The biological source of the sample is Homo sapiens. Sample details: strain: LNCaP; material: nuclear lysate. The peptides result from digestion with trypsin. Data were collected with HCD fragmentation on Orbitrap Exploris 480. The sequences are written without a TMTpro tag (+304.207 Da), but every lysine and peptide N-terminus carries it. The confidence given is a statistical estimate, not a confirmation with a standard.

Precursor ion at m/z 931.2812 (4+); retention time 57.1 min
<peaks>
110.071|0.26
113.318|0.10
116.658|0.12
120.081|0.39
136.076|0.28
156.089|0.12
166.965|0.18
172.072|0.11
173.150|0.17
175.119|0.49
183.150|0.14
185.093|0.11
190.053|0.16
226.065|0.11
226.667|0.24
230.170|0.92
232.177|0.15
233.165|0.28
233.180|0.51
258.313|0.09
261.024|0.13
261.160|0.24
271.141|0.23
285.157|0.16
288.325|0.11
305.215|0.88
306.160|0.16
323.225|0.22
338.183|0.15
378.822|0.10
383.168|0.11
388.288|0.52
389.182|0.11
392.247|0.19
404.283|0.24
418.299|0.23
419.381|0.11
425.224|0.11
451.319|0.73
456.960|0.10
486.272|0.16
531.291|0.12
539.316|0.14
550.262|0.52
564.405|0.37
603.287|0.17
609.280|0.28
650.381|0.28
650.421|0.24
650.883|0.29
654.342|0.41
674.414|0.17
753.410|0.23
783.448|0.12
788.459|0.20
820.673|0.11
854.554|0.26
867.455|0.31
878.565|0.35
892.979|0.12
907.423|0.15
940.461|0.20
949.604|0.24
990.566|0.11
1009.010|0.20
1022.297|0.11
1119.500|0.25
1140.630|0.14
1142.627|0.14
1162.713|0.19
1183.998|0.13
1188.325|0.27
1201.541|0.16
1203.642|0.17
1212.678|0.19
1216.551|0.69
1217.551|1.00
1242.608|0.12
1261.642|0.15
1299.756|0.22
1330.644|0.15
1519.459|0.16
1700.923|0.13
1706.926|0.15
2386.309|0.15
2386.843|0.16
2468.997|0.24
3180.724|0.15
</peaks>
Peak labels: [(451.319, "y1"), (564.405, "y2"), (878.565, "y6"), (949.604, "y7"), (1162.713, "y10"), (854.554, "y12++"), (990.566, "y21+++"), (392.247, "b1"), (539.316, "b2"), (654.342, "b3"), (753.410, "b4"), (867.455, "b5"), (1299.756, "b6"), (650.381, "b6++"), (892.979, "b11++"), (285.157, "GGVA internal"), (120.081, "immonium F"), (305.215, "whole tag"), (650.883, "b6++ isotope")]
Suggested sequence: SFDVNKPGCEVDDLKGGVAGGSILK [almost certain, 99%]
Error: +2.4 ppm
Share of listed intensity explained: 28%
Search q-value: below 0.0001
Order not shown by the fragments: P7-V11, L14-K15, G16-V18, G20-I23